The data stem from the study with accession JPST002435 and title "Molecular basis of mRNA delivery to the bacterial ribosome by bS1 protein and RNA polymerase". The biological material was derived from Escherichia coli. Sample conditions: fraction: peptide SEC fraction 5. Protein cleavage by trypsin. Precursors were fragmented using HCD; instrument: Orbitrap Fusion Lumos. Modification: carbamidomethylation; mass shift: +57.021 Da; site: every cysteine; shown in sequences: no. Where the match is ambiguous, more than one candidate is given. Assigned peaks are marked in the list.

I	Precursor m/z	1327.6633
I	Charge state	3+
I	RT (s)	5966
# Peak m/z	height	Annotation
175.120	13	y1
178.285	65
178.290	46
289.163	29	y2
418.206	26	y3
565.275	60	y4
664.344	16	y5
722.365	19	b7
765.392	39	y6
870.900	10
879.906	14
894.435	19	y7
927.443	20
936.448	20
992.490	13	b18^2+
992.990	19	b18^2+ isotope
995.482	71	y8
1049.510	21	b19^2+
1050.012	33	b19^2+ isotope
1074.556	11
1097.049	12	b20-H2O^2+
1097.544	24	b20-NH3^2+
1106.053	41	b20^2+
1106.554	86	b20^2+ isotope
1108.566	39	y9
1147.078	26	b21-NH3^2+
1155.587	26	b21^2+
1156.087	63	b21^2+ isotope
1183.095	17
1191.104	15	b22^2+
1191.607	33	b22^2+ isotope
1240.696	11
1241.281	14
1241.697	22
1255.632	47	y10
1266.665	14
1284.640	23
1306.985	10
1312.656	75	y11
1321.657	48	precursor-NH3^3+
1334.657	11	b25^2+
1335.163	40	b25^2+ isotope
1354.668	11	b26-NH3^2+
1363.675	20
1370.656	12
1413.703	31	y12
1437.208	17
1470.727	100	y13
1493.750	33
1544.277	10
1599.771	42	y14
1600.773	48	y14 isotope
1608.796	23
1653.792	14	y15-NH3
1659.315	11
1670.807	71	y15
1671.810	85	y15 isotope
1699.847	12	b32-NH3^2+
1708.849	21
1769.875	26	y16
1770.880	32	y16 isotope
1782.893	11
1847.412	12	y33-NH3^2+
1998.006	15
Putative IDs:
1. TAPHPAFPTDM[+15.9949]QAQFTLLNLVAEGTGFITETVFENR with an M+1 precursor (confidence 0.90)
Modified residues: oxidation on M11 | Molecular formula: C179H271N45O56S | Monoisotopic mass: 3978.9462 Da | Intensity explained: 75% | Bonds covered: 19 of 35 | Protein: UDP-N-acetylglucosamine 1-carboxyvinyltransferase (murA, Q8X9J9) | Position in protein: 296-331 | Species: Escherichia coli | Precursor neutral mass: 3979.968 Da (M+1 peak) | Order taken from the database: T1-F7, P8-L18